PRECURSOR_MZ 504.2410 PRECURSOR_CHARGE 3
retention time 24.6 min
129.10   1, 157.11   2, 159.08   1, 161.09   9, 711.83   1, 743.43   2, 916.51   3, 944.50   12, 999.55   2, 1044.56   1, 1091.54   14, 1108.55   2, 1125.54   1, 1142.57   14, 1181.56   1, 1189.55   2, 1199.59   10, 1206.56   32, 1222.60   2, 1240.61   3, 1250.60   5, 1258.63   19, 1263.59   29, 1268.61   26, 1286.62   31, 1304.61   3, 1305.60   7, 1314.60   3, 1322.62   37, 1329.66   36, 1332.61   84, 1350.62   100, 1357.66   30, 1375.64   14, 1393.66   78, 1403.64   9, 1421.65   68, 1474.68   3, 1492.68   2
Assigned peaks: 161.09 y2 +AA, 743.43 b6, 944.50 b8 +SN, 1091.54 b9 +M(+15.99), 1206.56 b10 +D, 1263.59 b11 +G, 1350.62 b12 +S, 1421.65 b13 +A, 1142.57 b10-64, 1189.55 b10-17, 1199.59 b11-64, 1286.62 b12-64, 1332.61 b12-18, 1357.66 b13-64, 1403.64 b13-18, 916.51 a8, 1322.62 a12, 1393.66 a13, 159.08 internal SA
Plausible peptides: {"RPGIYRSNM(+15.99)DGSAA": "near certain"}
Modified residues: oxidation on M9
Elemental formula: C61H99N21O22S
Calculated mass: 1509.6994 Da
Precursor error: +1.2 ppm
Bonds covered: 7 of 13
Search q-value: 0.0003
Taxon: Bos taurus
Residues whose order the peaks leave open: R1-R6, S7-N8

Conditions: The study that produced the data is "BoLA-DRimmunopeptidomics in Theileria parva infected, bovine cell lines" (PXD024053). organism=Bos taurus. Undigested sample; no protease applied.